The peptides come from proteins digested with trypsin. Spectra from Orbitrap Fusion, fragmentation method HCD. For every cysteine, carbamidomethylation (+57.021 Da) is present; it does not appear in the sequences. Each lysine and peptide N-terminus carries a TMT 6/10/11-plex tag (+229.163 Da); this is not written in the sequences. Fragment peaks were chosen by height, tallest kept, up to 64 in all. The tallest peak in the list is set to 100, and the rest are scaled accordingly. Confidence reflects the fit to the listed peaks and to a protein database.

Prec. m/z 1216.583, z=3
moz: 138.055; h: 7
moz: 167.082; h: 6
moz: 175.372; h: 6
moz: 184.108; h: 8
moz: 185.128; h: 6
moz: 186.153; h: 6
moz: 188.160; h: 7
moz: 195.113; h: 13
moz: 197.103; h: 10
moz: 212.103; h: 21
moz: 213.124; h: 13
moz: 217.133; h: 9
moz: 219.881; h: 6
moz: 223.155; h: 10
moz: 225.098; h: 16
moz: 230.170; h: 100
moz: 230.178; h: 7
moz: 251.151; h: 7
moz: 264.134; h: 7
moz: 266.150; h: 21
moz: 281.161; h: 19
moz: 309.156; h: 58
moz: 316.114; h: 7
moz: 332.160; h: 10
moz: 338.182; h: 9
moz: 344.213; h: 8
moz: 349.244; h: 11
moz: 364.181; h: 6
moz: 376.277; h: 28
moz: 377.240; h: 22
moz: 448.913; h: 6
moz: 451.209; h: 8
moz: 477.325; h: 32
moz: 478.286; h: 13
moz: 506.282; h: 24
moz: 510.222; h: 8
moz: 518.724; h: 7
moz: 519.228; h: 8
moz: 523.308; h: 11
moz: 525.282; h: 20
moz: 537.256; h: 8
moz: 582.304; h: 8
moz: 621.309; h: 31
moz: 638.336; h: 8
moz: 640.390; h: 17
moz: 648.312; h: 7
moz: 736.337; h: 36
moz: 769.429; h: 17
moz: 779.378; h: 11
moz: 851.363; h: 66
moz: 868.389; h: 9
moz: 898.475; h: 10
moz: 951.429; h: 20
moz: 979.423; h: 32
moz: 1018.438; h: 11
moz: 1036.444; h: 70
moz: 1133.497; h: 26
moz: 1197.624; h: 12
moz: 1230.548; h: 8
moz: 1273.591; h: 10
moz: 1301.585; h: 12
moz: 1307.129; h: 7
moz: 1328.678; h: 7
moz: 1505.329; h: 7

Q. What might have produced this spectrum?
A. FEDDDQGPPAPPNPFSHLMEGELEEYTK
Assignment confidence: high, 99%

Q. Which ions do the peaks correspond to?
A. int PN-CO 184.108 | int PP 195.113 | int SH-CO 197.103 | int PN 212.103 | int HL-CO 223.155 | int SH 225.098 | intact tag 230.170 | int HL 251.151 | int PPA 266.150 | int PPN 309.156 | int EGE 316.114 | int PFS 332.160 | int SHL 338.182 | a1 349.244 | y1 376.277 | b1 377.240 | y2 477.325 | a2 478.286 | b2 506.282 | int PFSHL 582.304 | b3 621.309 | y3 640.390 | b4 736.337 | y4 769.429 | b5 851.363 | y5 898.475 | a6 951.429 | b6 979.423 | b7-H2O 1018.438 | b7 1036.444 | b8 1133.497 | y8 1197.624 | b9 1230.548 | a10 1273.591 | b10 1301.585

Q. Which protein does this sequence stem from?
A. Gamma-adducin (Add3, Q62847), residues 540 to 567.

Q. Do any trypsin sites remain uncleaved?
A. The peptide contains none.

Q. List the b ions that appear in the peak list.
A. b1, b2, b3, b4, b5, b6, b7, b8, b9 and b10.